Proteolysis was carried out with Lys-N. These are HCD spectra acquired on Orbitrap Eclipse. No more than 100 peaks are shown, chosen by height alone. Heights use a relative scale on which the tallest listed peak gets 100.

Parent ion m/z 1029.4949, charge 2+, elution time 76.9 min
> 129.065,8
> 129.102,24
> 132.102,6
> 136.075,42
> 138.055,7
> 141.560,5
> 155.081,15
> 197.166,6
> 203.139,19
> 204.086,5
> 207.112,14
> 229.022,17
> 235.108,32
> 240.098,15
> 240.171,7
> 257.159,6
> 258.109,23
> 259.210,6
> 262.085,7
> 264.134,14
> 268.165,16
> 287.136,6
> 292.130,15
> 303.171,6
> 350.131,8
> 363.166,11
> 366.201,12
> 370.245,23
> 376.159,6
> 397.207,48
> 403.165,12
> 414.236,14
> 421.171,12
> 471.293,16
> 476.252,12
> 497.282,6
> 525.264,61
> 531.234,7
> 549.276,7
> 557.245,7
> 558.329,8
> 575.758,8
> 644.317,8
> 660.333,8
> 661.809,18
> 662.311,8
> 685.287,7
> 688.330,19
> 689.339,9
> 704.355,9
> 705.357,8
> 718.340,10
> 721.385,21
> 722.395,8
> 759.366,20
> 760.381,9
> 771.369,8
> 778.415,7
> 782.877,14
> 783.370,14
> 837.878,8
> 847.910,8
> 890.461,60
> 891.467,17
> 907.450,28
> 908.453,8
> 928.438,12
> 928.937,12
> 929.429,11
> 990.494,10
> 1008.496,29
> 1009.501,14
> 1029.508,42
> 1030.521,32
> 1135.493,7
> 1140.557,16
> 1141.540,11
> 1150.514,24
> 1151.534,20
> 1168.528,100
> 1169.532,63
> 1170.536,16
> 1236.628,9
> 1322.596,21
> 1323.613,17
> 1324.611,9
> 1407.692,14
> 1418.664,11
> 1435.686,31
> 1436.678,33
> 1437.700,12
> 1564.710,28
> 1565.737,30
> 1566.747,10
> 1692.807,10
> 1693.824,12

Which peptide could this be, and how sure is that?
KQITSYGETC[Carbamidomethyl]PGLEQYAI, probability 99%

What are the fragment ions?
132.10 is y_1, 203.14 is y_2, 366.20 is y_3, 890.46 is y_8, 1151.53 is y_10, 257.16 is b_2, 370.25 is b_3, 471.29 is b_4, 558.33 is b_5, 721.39 is b_6, 778.42 is b_7, 907.45 is b_8, 1008.50 is b_9, 1168.53 is b_10, 1322.60 is b_12, 661.81 is b_12++, 1435.69 is b_13, 718.34 is b_13++, 1564.71 is b_14, 782.88 is b_14++, 1692.81 is b_15, 928.44 is b_16++, 476.25 is y_4-H2O, 704.36 is b_6-NH3, 990.49 is b_9-H2O, 1150.51 is b_10-H2O, 575.76 is b_10-H2O++, 1418.66 is b_13-NH3, 837.88 is b_15-H2O++, 1407.69 is a_13, 155.08 is int PG, 207.11 is int YA-CO, 235.11 is int YA, 240.10 is int EQ-H2O, 258.11 is int EQ, 262.09 is int TC[Carbamidomethyl], 264.13 is int QY-CO, 268.17 is int PGL, 292.13 is int QY, 350.13 is int YGE, 363.17 is int QYA, 397.21 is int PGLE, 421.17 is int EQY, 525.26 is int PGLEQ, 688.33 is int PGLEQY, 136.08 is immonium Y, 662.31 is b_12++ 13C, 689.34 is int PGLEQY 13C, 705.36 is b_6-NH3 13C, 722.40 is b_6 13C, 891.47 is y_8 13C, 908.45 is b_8 13C, 928.94 is b_16++ 13C, 1009.50 is b_9 13C, 1169.53 is b_10 13C, 1170.54 is b_10 13C2, 1436.68 is b_13 13C, 1693.82 is b_15 13C

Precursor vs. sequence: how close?
Compared with the calculated m/z (1029.4961), the error amounts to -1.1 ppm.

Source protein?
T-complex protein 1 subunit theta (CCT8, P50990), residues 421 to 438.

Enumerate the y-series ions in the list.
y1, y2, y3, y8 and y10.